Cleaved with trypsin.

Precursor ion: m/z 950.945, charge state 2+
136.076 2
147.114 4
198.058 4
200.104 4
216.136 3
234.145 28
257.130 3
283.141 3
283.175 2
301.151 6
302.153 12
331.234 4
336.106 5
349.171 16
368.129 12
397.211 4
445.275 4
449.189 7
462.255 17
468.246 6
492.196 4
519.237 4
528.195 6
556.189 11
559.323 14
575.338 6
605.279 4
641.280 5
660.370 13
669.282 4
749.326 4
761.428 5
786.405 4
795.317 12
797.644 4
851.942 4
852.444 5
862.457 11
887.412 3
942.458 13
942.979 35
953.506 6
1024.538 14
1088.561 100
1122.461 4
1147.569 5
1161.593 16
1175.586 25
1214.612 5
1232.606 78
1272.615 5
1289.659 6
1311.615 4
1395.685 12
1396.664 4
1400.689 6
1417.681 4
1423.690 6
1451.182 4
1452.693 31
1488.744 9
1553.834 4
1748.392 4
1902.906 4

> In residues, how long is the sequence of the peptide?
Its length is 19 residues.

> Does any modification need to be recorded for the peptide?
Yes, namely oxidation on M4.

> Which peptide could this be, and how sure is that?
IGMM[Oxidation]GYGSPETTTGGNALK [95%]

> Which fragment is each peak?
147.114 = y1+; 331.234 = y3+; 445.275 = y4+; 559.323 = y6+; 660.370 = y7+; 761.428 = y8+; 862.457 = y9+; 1088.561 = y11+; 1175.586 = y12+; 1232.606 = y13+; 1395.685 = y14+; 1452.693 = y15+; 302.153 = b3+; 449.189 = b4+; 669.282 = b6+; 1214.612 = y13-H2O+; 605.279 = b6-CH4SO+; 749.326 = b8-CH4SO+; 795.317 = b8-H2O+; 1122.461 = b11-H2O+; 641.280 = a6+; 336.106 = internal GMM[Oxidation]; 368.129 = internal M[Oxidation]GY; 136.076 = Y immonium
Probably co-isolated: QATLAQQHATNYLLDSK, charge 2, m/z 951.49; its peaks: 200.104 = b2+; 234.145 = y2+; 301.151 = b3+; 349.171 = y3+; 462.255 = y4+; 575.338 = y5+; 852.444 = y7+; 1024.538 = y9+; 1161.593 = y10+; 1488.744 = y13+